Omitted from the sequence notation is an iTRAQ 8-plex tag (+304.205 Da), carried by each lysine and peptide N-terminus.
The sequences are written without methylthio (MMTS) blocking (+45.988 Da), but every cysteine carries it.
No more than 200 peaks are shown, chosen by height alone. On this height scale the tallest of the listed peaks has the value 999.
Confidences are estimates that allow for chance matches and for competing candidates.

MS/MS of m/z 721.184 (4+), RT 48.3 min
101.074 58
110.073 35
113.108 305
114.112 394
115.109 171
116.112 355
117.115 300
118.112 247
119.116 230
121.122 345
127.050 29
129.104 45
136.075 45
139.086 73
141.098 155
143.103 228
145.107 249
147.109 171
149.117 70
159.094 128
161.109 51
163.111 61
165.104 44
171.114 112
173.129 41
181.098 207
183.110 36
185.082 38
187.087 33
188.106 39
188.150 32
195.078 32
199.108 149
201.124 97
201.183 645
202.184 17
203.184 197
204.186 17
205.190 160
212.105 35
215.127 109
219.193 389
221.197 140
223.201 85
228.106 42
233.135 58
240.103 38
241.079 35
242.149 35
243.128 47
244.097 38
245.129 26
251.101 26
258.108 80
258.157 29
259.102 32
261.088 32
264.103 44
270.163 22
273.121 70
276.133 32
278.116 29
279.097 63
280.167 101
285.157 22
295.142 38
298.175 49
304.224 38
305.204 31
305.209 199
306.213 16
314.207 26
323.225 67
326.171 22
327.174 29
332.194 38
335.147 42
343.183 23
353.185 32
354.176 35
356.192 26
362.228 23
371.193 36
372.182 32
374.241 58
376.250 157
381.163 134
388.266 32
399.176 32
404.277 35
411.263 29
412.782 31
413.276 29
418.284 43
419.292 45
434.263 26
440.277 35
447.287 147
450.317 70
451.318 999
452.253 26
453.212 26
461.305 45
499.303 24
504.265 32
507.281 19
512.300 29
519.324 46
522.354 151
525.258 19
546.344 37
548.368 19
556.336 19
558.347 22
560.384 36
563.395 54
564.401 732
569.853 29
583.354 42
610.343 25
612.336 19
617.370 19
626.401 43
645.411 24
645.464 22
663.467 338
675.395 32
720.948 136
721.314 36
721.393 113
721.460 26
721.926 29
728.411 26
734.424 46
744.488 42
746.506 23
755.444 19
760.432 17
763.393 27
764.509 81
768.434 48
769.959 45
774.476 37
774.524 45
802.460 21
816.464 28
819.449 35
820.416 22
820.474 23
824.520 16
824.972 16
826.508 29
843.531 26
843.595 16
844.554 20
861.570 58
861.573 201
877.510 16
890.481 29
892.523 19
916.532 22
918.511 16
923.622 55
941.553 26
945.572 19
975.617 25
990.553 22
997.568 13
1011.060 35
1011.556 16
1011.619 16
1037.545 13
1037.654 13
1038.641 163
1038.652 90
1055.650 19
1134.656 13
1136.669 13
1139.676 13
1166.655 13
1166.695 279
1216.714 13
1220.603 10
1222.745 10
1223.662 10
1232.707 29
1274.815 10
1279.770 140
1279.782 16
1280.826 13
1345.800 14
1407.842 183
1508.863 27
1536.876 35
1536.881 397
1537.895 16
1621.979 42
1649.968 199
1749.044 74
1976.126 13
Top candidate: SKVDQIQEIVTGNPTVIK - 99%
Chemical formula: C107[13C]21H221N32[15N]3O38; Calculated monoisotopic mass: 2880.7052 Da; Intensity explained: 42%; Backbone bonds with an ion: 14 of 17; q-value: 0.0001; From protein: Ras GTPase-activating-like protein IQGAP1 (IQGAP1, P46940); Position in protein: 1036-1053; Taxon: Homo sapiens; Order not fixed by the main ion series: S1-V3, T11-G12
Labelled peaks:
- reporter, 113.108
- reporter, 114.112
- reporter, 115.109
- reporter, 116.112
- reporter, 117.115
- reporter, 118.112
- reporter, 119.116
- reporter, 121.122
- int(TGN), 273.121
- int(PTV-H2O), 280.167
- int(PTV), 298.175
- int(IVT), 314.207
- int(IQE), 371.193
- int(PTVI), 411.263
- y(1), 451.318
- y(2), 564.401
- y(3)-H2O, 645.464
- y(3), 663.467
- y(4)-H2O, 746.506
- b(8)-NH3++, 760.432
- y(4), 764.509
- y(5)-NH3, 844.554
- y(5), 861.570
- b(11)-H2O++, 916.532
- b(3), 923.622
- y(6), 975.617
- b(4), 1038.641
- b(5), 1166.695
- b(6), 1279.770
- b(7), 1407.842
- b(8), 1536.881
- b(8) isotope, 1537.895
- a(9), 1621.979
- b(9), 1649.968
- b(10), 1749.044

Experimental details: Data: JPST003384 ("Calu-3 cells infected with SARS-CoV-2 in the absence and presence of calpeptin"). Sampled organism(s): Homo sapiens. Sample details: strain: Calu-3; material: cells. The peptides come from proteins digested with trypsin. Source instrument: TripleTOF 5600.